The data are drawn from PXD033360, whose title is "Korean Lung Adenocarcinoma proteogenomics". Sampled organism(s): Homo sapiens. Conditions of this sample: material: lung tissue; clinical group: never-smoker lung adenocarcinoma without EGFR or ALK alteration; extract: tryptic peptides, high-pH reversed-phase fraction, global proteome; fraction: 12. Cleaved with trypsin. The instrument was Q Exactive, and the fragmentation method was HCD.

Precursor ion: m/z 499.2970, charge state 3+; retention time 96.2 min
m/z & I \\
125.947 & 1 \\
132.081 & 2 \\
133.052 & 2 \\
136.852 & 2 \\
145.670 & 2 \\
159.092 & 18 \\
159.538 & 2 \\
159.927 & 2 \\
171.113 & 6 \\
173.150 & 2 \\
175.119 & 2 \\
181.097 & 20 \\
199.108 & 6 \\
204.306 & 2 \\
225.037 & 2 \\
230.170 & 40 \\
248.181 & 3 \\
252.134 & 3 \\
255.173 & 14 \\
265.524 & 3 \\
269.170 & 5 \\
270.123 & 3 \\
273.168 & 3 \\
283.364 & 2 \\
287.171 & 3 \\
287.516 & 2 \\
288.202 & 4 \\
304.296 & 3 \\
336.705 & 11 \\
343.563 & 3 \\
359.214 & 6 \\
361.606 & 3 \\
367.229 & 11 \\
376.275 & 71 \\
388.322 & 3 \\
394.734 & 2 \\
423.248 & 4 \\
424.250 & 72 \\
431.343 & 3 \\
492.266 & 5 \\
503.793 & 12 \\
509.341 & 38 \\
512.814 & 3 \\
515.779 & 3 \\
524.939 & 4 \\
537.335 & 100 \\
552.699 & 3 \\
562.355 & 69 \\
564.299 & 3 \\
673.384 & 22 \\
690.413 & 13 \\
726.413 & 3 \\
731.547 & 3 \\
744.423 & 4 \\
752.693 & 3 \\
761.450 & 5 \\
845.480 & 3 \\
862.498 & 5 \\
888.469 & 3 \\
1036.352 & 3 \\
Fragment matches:
| m/z | ion |
|---|---|
| 537.335 | b3 |
| 424.250 | b2 |
| 376.275 | y1 |
| 562.355 | y2 |
| 230.170 | cleaved tag |
| 509.341 | a3 |
| 673.384 | y3-NH3 |
| 181.097 | internal-PT-H2O |
| 159.092 | imm. W |
| 690.413 | y3 |
| 367.229 | b1 |
| 359.214 | b5-H2O 2+ |
| 199.108 | internal-PT |
| 171.113 | internal-GI |
| 761.450 | y4 |
| 862.498 | y5 |
| 269.170 | b3 2+ |
| 744.423 | y4-NH3 |
| 845.480 | y5-NH3 |
| 273.168 | y2-NH3 2+ |
| 394.734 | b6-H2O 2+ |
Interpretation: [TMT6plex]-HGIPTAQWK[TMT6plex]
How sure: high
Precursor error: -1.4 ppm
Matched intensity: 79%
Bonds covered: 8 of 8
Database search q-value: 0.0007
Species: Homo sapiens
Measured neutral mass: 1494.869 Da